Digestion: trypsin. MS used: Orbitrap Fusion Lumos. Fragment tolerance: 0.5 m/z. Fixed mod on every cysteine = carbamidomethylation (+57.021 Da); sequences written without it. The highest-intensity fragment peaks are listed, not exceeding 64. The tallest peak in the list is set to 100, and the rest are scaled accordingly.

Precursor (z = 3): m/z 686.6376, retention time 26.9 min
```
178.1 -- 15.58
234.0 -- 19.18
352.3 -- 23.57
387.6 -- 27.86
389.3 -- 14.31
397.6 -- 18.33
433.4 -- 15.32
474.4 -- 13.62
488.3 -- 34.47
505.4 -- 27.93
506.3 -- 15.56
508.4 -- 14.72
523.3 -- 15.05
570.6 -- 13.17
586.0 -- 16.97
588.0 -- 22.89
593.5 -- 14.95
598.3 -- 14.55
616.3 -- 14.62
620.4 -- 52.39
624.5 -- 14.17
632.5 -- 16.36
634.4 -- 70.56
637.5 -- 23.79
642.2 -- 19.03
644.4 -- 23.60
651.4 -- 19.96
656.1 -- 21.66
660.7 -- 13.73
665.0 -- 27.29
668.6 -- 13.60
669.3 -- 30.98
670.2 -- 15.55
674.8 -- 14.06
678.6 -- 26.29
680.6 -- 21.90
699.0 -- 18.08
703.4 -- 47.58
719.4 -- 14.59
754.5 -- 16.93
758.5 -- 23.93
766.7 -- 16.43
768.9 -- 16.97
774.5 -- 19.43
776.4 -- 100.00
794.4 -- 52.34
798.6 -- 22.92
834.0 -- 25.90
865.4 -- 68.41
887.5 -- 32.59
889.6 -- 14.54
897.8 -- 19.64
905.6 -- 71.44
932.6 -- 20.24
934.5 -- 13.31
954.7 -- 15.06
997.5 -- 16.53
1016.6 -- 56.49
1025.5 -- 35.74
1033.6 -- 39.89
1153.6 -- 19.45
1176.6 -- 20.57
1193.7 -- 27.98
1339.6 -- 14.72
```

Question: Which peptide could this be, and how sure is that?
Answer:
#1 (pyro)-QHASVQCACQEGVDSAISK (confidence 99%)

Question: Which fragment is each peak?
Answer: 505.4: y5 | 620.4: y6 | 719.4: y7 | 776.4: y8 | 1033.6: y10 | 1193.7: y11 | 634.4: b6 | 794.4: b7 | 865.4: b8 | 433.4: b8 2+ | 1025.5: b9 | 1153.6: b10 | 1339.6: b12 | 758.5: y8-H2O | 1016.6: y10-NH3 | 508.4: y10-H2O 2+ | 1176.6: y11-NH3 | 616.3: b6-H2O | 488.3: b5-H2O or y5-NH3 | 905.6: y9 or y17 2+

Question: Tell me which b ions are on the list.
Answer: b6, b7, b8, b9, b10 and b12.

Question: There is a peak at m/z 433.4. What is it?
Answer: At m/z 433.4 the ion is b8 2+, which denotes the first 8 residues (QHASVQCA), charge 2+.

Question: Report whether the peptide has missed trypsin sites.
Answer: Zero missed sites.

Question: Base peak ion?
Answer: Peak at m/z 776.4, assigned y8: the last 8 residues (GVDSAISK), charge 1+.